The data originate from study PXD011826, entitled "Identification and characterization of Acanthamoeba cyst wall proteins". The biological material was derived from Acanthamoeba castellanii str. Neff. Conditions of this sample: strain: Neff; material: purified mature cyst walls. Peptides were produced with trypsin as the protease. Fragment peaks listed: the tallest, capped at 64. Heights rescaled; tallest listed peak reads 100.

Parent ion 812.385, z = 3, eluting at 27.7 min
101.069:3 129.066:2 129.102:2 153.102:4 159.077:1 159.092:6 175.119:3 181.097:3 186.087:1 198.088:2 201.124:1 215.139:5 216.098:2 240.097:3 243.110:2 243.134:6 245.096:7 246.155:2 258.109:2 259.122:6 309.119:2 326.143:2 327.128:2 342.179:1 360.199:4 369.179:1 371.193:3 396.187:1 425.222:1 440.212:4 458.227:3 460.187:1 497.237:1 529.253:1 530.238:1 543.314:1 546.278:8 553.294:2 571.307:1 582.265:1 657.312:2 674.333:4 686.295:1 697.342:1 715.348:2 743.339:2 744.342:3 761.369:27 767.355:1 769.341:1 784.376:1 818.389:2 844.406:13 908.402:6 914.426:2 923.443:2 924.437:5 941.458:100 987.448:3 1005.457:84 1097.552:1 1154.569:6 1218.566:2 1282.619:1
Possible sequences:
1. IEQSLGSAWN[Deamidated]GAGGVPM[Oxidation]SQWNAR selected as M+2 | 55%
2. IEQSLGSAWNGAGGVPM[Oxidation]SQWNAR selected as M+3 | 35%
The 1 Da shift has two readings: isotope or deamidation.
Protein: Carbohydrate binding domain cbm49 protein (ACA1_245650, L8GK98)
Location: 27-49
Peak annotations (best match): {"y8-CH4SO": 941.458, "y8": 1005.457, "y6": 761.369, "y7-CH4SO": 844.406, "y4": 546.278, "internal-PM[Oxidation]": 245.096, "W immonium": 159.092, "y7": 908.402, "y11-CH4SO": 1154.569, "b2": 243.134, "a2": 215.139, "y5": 674.333, "y3": 360.199, "b4-H2O": 440.212, "y1": 175.119, "Q immonium": 101.069, "y8-H2O": 987.448, "b3": 371.193, "internal-EQ-H2O": 240.097, "y6-NH3": 744.342, "b4": 458.227, "internal-QS": 216.098, "internal-QS-H2O": 198.088, "internal-GA": 129.066, "internal-EQ": 258.109, "y5-NH3": 657.312, "y2": 246.155, "y11": 1218.566, "internal-GAGG": 243.110, "b5-H2O": 553.294, "a5": 543.314, "internal-SL": 201.124, "internal-NA": 186.087, "y10-CH4SO": 1097.552, "b5": 571.307, "internal-SA": 159.077, "y4-NH3": 529.253, "internal-PM[Oxidation]SQ": 460.187}